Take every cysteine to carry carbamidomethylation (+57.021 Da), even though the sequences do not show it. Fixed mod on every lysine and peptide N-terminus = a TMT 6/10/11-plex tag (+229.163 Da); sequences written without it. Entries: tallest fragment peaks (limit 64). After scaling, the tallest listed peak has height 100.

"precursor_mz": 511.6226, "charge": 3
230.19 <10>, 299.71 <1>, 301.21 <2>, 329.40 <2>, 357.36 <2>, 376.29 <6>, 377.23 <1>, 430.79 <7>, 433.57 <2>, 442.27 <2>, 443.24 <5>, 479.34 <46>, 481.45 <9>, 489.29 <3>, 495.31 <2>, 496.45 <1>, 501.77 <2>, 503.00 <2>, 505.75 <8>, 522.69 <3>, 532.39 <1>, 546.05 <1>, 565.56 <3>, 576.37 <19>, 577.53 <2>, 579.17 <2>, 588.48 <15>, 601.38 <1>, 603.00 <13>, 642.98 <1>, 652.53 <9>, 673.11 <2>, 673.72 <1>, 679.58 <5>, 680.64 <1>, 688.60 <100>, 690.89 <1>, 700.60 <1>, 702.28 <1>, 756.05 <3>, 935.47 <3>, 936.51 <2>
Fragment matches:
* 329.40 = b1
* 357.36 = y4(2+)
* 376.29 = y1
* 377.23 = y1 13C
* 430.79 = y5(2+)
* 479.34 = b6(2+)
* 489.29 = y2
* 505.75 = parent-H2O(3+)
* 522.69 = b7(2+)
* 576.37 = y3
* 577.53 = y3 13C
* 579.17 = b8(2+)
* 603.00 = y8(2+)
Proposed sequence: VIACFDSLK with a sodium ion in place of a proton (+21.982 Da); the site is not settled - very likely

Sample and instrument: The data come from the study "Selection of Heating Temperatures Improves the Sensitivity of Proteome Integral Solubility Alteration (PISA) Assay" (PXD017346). Sample origin: Homo sapiens. Conditions of this sample: material: cell line lysate. Proteins were digested with trypsin. Which instrument and fragmentation? Orbitrap Fusion and CID. MS2 resolution: low (0.5 m/z tolerance).